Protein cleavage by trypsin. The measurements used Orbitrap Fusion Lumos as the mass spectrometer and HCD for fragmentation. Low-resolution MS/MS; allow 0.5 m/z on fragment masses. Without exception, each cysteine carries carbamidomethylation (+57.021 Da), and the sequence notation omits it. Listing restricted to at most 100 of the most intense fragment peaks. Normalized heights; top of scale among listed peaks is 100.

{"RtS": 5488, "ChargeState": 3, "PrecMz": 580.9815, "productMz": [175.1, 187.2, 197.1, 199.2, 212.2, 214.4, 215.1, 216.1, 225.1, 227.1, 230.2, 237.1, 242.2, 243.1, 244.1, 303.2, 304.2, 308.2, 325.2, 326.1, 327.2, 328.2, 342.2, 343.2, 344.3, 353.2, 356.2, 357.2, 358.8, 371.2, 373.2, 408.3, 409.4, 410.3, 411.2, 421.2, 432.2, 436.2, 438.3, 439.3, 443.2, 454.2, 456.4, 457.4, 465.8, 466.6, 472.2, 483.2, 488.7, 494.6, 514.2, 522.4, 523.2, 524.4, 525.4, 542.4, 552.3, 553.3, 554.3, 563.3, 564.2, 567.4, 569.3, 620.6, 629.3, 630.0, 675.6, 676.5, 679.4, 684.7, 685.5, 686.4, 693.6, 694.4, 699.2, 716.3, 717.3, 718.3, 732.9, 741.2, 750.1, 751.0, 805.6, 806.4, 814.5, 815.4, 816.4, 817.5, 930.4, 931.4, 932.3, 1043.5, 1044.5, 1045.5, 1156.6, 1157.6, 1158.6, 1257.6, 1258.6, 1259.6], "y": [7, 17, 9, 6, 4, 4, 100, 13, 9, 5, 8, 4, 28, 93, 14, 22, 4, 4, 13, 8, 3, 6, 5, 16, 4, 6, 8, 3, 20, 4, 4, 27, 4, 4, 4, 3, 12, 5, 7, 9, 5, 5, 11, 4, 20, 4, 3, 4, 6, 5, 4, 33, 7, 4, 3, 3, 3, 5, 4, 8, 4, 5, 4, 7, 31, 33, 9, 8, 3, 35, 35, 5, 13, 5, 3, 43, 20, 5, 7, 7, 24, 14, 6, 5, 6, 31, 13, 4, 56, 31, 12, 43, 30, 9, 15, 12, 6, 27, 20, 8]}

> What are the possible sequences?
- LELQTLIDVHFEQR | 0.99

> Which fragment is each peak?
175.1  y1+
303.2  y2+
432.2  y3+
716.3  y5+
358.8  y5++
815.4  y6+
408.3  y6++
930.4  y7+
465.8  y7++
1043.5  y8+
522.4  y8++
1156.6  y9+
1257.6  y10+
629.3  y10++
693.6  y11++
750.1  y12++
814.5  y13++
243.1  b2+
356.2  b3+
225.1  b2-H2O+
567.4  b5-H2O+
215.1  a2+
328.2  a3+
717.3  y5+ 13C
816.4  y6+ 13C
931.4  y7+ 13C
1044.5  y8+ 13C
1157.6  y9+ 13C
1258.6  y10+ 13C

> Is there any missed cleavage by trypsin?
No missed sites.

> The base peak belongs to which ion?
The ion observed at m/z 215.1 is a2+. It represents the first 2 residues (LE), charge 1+, minus CO.

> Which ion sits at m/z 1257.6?
Peak m/z 1257.6 -> y10+: the last 10 residues (TLIDVHFEQR), charge 1+.